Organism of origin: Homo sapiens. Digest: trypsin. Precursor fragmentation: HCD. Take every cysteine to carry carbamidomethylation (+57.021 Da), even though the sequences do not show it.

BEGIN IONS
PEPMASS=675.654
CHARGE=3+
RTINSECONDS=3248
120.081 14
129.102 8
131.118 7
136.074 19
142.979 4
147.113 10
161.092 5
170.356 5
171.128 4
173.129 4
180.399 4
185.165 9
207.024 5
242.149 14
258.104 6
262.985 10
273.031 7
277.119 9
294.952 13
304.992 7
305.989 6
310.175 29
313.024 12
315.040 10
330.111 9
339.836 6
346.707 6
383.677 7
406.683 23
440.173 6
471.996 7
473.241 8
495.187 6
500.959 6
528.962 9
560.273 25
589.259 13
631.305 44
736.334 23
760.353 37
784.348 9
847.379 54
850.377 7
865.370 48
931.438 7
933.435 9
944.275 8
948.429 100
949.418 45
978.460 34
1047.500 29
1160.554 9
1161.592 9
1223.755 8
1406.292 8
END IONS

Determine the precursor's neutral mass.
The neutral mass is 2023.940 Da, from (m/z − 1.00728) × 3.

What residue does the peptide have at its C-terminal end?
Lysine, K.

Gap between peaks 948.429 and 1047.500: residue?
They sit 99.071 apart, and that matches valine (V) (residue mass 99.068).

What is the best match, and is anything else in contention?
LQEAM(ox)FELVTSEASYYK (99%)

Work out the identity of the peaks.
120.081 immonium F, 129.102 y1-H2O, 136.074 immonium Y, 147.113 y1, 242.149 b2, 277.119 int FE, 310.175 y2, 473.241 y3, 495.187 int EAM(ox)F, 560.273 y4, 589.259 b5, 631.305 y5, 736.334 b6, 760.353 y6, 847.379 y7, 865.370 b7, 948.429 y8, 978.460 b8, 1047.500 y9, 1160.554 b10-H2O

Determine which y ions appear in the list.
y1, y2, y3, y4, y5, y6, y7, y8 and y9.